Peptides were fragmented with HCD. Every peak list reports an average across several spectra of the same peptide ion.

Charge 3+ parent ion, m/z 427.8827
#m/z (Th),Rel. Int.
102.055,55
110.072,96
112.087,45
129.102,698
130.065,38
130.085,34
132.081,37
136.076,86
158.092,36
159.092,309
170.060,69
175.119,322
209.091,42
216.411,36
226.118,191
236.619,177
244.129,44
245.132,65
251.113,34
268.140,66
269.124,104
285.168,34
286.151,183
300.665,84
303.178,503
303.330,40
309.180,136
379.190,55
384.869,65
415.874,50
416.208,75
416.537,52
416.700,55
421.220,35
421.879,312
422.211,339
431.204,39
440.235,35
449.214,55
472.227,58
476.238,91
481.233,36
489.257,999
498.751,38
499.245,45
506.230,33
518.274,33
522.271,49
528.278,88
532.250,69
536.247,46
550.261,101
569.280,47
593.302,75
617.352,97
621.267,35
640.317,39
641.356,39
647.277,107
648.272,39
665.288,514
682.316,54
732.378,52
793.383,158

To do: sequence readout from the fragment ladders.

The uncharged mass of the precursor at m/z 427.8827 (3+) is 1280.626 Da.

y ladder, starting at 19.018 for water plus a proton, read from the C-terminus:
y1 175.119: +156.101 = R
y2 303.178: +128.059 = Q
y3 489.257: +186.079 = W
y4 617.352: +128.095 = K
y5 732.378: +115.026 = D
From the last y ion to the whole peptide (MH+): 549.26 = residues left unassigned

Start at 1.007 (a proton) and follow the b series from the N-terminus:
b2 286.151: +285.144 = a gap (could be E + R, or V + W, in either order)
b3 449.214: +163.063 = Y
b4 550.261: +101.047 = T
b5 665.288: +115.027 = D
b6 793.383: +128.095 = K
What remains between the final b ion and the whole peptide (MH+, less water)? 470.24 = residues left unassigned

Together the steps give [gap 285.144]YTDKWQR, with each open stretch written as its mass.

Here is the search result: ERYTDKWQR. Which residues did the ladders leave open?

285.144: ER, 285.144 by calculation
Peptide mass: 1280.626 Da (calculated).

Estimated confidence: confident, 99%
Fragment annotation: 489.26 [y3], 665.29 [b5], 303.18 [y2], 422.21 [prec-NH3^3], 175.12 [y1], 421.88 [prec-H2O^3], 159.09 [imm. W], 286.15 [b2], 236.62 [y3-NH3^2], 793.38 [b6], 309.18 [y4^2], 647.28 [b5-H2O], 269.12 [b2-NH3], 550.26 [b4], 617.35 [y4], 136.08 [imm. Y], 300.67 [y4-NH3^2], 532.25 [b4-H2O], 268.14 [b2-H2O], 245.13 [y3^2], 384.87 [y8^3], 472.23 [y3-NH3], 449.21 [b3], 102.06 [a1], 732.38 [y5], 522.27 [a4], 536.25 [int RYTD], 499.25 [y7^2 iso1], 112.09 [imm. R-NH3], 244.13 [int DK], 431.20 [b3-H2O], 648.27 [b5-H2O iso1], 498.75 [y7^2], 481.23 [b7-H2O^2], 158.09 [y1-NH3], 421.22 [a3], 285.17 [y2-H2O]